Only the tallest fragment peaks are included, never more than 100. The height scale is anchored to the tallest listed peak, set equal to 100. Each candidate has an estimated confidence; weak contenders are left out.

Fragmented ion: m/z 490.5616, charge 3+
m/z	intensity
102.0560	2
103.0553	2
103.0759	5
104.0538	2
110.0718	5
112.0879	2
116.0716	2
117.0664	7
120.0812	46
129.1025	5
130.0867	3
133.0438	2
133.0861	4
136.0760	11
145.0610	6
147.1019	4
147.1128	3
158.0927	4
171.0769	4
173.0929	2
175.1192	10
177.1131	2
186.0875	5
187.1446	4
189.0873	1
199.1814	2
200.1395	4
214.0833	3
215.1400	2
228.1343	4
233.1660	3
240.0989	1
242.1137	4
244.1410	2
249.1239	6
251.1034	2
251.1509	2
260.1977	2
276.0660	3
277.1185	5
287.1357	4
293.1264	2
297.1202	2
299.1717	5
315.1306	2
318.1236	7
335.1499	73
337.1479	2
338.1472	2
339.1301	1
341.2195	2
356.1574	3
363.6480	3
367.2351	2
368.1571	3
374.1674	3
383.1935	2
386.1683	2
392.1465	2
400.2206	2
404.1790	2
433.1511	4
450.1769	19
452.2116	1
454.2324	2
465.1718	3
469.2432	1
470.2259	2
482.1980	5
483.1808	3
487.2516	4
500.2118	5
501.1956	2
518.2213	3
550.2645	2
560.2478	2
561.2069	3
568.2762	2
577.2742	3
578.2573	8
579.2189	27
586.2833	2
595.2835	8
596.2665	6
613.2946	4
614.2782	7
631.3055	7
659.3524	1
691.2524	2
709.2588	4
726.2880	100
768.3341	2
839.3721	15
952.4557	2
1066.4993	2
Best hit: GSSTANLIFEDC(+57.02)R 0.99
Modified residues: carbamidomethylation on C12 | Monoisotopic mass: 1468.6616 Da | Mass error: +0.9 ppm | Protein: Short-chain specific acyl-CoA dehydrogenase, mitochondrial (ACADS, P16219) | Taxon: Homo sapiens
Fragment ions:
102.0560 imm(E)
112.0879 imm(R-NH3)
117.0664 a2
120.0812 imm(F)
133.0438 imm(C(cam))
145.0610 b2
158.0927 y1-NH3
171.0769 internal ST-H2O
173.0929 internal TA
175.1192 y1
186.0875 internal AN
189.0873 internal ST
200.1395 internal NL-CO
214.0833 b3-H2O
228.1343 internal NL
249.1239 internal FE-CO
276.0660 internal DC(+57.02)
277.1185 internal FE
287.1357 internal TAN
299.1717 internal ANL
315.1306 b4-H2O
318.1236 y2-NH3
335.1499 y2
341.2195 internal NLI
363.6480 y5^2
374.1674 internal STAN
386.1683 b5-H2O
392.1465 internal FED
400.2206 internal TANL
404.1790 b5
433.1511 y3-NH3
450.1769 y3
500.2118 b6-H2O
501.1956 b6-NH3
518.2213 b6
561.2069 y4-H2O
579.2189 y4
613.2946 b7-H2O
614.2782 b7-NH3
631.3055 b7
709.2588 y5-NH3
726.2880 y5
839.3721 y6
952.4557 y7
1066.4993 y8

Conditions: Taxonomy: Homo sapiens. Sample details: material: kidney tissue; method: LC-MS/MS, Q Exactive HF. The digestion used trypsin. Dissociation method: HCD.